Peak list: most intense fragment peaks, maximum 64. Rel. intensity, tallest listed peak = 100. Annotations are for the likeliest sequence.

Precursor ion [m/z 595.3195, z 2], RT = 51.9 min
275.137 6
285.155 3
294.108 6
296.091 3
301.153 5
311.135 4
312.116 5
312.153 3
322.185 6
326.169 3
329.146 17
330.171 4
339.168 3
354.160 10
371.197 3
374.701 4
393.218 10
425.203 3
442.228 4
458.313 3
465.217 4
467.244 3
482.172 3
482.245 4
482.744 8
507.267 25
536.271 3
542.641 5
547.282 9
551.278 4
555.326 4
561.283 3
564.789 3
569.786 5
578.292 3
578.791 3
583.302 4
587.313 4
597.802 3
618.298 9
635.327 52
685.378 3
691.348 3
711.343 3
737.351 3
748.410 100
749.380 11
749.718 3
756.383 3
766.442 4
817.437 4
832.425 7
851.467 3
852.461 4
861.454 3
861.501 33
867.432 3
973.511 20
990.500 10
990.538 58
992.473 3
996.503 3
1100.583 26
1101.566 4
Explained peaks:
322.185  y2 +FR
393.218  y3 +A
507.267  y4 +N
635.327  y5 +Q
748.410  y6 +L
374.701  y6²⁺
861.501  y7 +I
990.538  y8 +E
329.146  b3 +AQE
442.228  b4 +I
618.298  y5-NH3
973.511  y8-NH3
1100.583  y9-H2O
1101.566  y9-NH3
551.278  y9-NH3²⁺
311.135  b3-H2O
312.116  b3-NH3
425.203  b4-NH3
301.153  a3
Assignment: AQEILQNAFR
Match probability: 99%
Other contenders: n/a
Mods: none
Chemical formula: C52H84N16O16
Monoisotopic mass: 1188.6251 Da
Mass error: -0.6 ppm
Bonds covered: 7 of 9
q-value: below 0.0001
Stretches of unproven order: A1-Q2, F9-R10

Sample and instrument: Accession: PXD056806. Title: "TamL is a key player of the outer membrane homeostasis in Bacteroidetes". The biological material was derived from Flavobacterium johnsoniae. Sample conditions: medium: CYE medium. The proteins underwent trypsin digestion. Data were collected on timsTOF Pro.